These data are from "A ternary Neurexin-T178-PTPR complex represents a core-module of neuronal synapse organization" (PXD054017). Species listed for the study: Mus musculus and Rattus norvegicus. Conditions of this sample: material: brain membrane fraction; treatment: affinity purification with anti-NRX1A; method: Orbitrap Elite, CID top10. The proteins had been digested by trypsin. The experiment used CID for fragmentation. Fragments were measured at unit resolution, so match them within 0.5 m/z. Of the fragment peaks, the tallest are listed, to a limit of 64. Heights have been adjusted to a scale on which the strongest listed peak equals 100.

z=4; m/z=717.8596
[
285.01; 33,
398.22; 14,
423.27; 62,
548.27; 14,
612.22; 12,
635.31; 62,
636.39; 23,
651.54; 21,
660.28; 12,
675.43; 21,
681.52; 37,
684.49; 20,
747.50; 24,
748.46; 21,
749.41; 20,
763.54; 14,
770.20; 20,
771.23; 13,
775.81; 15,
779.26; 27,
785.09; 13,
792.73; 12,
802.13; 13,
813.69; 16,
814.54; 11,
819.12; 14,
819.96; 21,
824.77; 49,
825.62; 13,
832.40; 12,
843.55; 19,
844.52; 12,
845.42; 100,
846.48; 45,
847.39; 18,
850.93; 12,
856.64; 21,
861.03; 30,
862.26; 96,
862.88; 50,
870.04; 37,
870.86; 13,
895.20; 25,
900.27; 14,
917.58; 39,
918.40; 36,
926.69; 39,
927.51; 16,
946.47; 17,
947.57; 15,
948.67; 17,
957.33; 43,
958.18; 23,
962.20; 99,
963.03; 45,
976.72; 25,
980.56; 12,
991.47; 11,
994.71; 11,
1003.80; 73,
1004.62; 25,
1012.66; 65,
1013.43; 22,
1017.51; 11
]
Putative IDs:
- FHLFENEYYSHGITLATPLSGSEKK [0.99]
Modifications: none
Precursor error: -1.3 ppm
Bond coverage: 11 of 24
Measured neutral mass: 2867.409 Da
Peak labels:
285.01 b2
398.22 b3
423.27 y8 2+
548.27 y5
635.31 y6
636.39 y6 13C
651.54 y18 3+
770.20 y15 2+ or b6-H2O
813.69 y16 2+
824.77 y22 3+
845.42 y8
846.48 y8 13C
861.03 b14-H2O 2+
862.26 y23 3+
870.04 b14 2+
895.20 y17 2+
900.27 b7-NH3
917.58 b7 or b15-H2O 2+
926.69 b15 2+
946.47 y9
962.20 b16 2+
976.72 y18 2+
1012.66 b17 2+
1017.51 y10